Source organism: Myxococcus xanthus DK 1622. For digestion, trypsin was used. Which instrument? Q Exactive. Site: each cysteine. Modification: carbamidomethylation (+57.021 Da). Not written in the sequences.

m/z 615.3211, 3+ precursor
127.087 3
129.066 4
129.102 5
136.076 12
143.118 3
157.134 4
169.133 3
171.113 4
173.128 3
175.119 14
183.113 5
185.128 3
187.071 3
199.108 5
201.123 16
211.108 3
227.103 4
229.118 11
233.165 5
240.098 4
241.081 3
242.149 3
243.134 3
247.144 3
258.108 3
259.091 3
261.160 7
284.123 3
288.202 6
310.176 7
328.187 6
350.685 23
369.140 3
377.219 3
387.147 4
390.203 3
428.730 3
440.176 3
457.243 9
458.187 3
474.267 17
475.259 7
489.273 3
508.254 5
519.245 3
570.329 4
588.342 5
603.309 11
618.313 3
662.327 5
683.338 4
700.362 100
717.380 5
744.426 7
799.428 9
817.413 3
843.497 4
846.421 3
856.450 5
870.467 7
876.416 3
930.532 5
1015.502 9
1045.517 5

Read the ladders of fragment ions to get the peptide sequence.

Precursor m/z 615.3211, charge 3+, neutral mass 1842.941 Da.

y series, read from the C-terminus, starting from water plus a proton (19.018):
y1 175.119: +156.101 = R
y? 474.267: +299.148 = a gap consistent with L/I + W
y? 603.309: +129.042 = E
y? 700.362: +97.053 = P
y? 799.428: +99.066 = V
y? 870.467: +71.039 = A
From the end of the y ladder to the whole peptide (MH+): 973.48 = an open gap

Take a proton (1.007) as the start and read the b series from the N-terminus:
b2 229.118: +228.111 = a gap consistent with D + L/I, or E + V, or M + P
b3 328.187: +99.069 = V
b4 475.259: +147.072 = F
b5 588.342: +113.083 = L/I
b6 717.380: +129.038 = E
b7 846.421: +129.041 = E
b9 1045.517: +199.096 = a gap consistent with A + Q

Joining the ladders at b 846.421 and y 870.467: 128.07 = Q

Combined: [228.111 Da]VFLEEQAVPE[299.148 Da]R. These steps give only the mass of each gap. Any L could be I.

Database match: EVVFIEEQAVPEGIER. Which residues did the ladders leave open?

228.111: EV, 228.111 by calculation
299.148: GIE, 299.148 by calculation
Its calculated mass is 1842.936 Da, and the precursor gives 1842.941.

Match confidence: secure
Labelled peaks: 143.118 [int. AV-CO]; 171.113 [int. AV]; 175.119 [y1]; 187.071 [int. EG]; 199.108 [int. PE-CO]; 201.123 [a2]; 211.108 [b2-H2O]; 227.103 [int. PE]; 229.118 [b2]; 233.165 [int. FI-CO]; 240.098 [int. EQ-H2O]; 241.081 [int. EE-H2O]; 243.134 [int. IE]; 247.144 [int. VF]; 258.108 [int. EQ]; 259.091 [int. EE]; 261.160 [int. FI]; 284.123 [int. PEG]; 310.176 [b3-H2O]; 328.187 [b3]; 350.685 [y6²⁺]; 390.203 [int. FIE]; 457.243 [b4-H2O]; 458.187 [int. EEQA]; 474.267 [y4]; 475.259 [b4]; 489.273 [int. VFIE]; 519.245 [int. FIEE]; 570.329 [b5-H2O]; 588.342 [b5]; 603.309 [y5]; 683.338 [y6-NH3]; 700.362 [y6]; 717.380 [b6]; 799.428 [y7]; 846.421 [b7]; 870.467 [y8]; 1045.517 [b9]